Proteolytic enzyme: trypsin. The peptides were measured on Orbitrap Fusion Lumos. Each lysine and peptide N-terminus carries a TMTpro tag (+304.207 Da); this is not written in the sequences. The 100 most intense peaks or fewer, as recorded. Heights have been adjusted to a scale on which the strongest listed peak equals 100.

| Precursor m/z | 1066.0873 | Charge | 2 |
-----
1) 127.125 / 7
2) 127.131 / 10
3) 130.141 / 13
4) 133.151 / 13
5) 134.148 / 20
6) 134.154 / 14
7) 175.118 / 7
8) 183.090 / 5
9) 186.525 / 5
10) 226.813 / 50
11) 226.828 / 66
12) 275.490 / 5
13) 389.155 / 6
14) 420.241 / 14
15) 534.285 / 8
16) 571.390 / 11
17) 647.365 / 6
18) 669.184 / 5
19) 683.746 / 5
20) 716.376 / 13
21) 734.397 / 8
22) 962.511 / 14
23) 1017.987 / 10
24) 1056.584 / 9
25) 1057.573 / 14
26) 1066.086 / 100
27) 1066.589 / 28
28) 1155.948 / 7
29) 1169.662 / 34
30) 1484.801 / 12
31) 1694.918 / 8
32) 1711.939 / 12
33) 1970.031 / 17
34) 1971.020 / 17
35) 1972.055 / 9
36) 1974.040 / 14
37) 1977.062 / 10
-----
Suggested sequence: DNISLDLGNNAEAVILR
Confidence: firm, 99%
Formula: C85[13C]7H156N24[15N]2O31 | Theoretical neutral mass: 2130.1605 Da | Explained intensity: 60% | Order not shown by the fragments: L5-D6, G8-E12, A13-L16
Fragment annotation: 175.118 y1 | 571.390 y5 | 1056.584 y10 | 1169.662 y11 | 1484.801 y14 | 1711.939 y16 | 420.241 b1 | 534.285 b2 | 647.365 b3 | 734.397 b4 | 962.511 b6 | 1694.918 y16-NH3 | 1057.573 parent-NH3++ | 1066.086 parent++ | 127.125 reporter ion | 127.131 reporter ion | 130.141 reporter ion | 133.151 reporter ion | 134.148 reporter ion | 134.154 reporter ion | 1066.589 parent++ iso1